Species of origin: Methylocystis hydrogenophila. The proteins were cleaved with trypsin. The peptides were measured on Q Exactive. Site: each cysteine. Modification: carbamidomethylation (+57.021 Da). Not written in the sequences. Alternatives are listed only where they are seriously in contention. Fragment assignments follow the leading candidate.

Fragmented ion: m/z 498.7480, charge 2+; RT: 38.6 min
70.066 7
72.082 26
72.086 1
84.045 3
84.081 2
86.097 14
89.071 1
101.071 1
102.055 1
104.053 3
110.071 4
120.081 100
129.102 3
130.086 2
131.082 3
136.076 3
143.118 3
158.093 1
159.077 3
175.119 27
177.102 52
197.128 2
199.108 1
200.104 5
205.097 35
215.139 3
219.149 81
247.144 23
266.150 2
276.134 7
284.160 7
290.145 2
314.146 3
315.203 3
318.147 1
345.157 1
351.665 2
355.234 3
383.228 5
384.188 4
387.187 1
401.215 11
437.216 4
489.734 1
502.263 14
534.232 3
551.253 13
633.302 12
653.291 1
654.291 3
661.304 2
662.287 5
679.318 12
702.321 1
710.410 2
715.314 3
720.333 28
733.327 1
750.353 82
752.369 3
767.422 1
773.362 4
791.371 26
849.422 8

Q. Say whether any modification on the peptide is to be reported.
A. No, none to report.

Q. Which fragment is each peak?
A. 72.082: V immonium, 84.045: Q-NH3 immonium, 101.071: Q immonium, 120.081: F immonium, 158.093: y1-NH3, 175.119: y1, 200.104: internal AQ, 219.149: a2, 247.144: b2, 276.134: y4(2+), 290.145: y2, 314.146: internal AQN, 437.216: y3, 489.734: parent-H2O(2+), 534.232: y4-NH3, 551.253: y4, 661.304: y5-H2O, 662.287: y5-NH3, 679.318: y5, 733.327: y6-NH3, 750.353: y6, 849.422: y7

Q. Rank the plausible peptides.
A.
1. FVAQNFDR [99%]
Likely interfering peptide: GFASMTPER (2+, m/z 498.23): 205.097: b2, 401.215: y3, 502.263: y4, 633.302: y5, 720.333: y6, 791.371: y7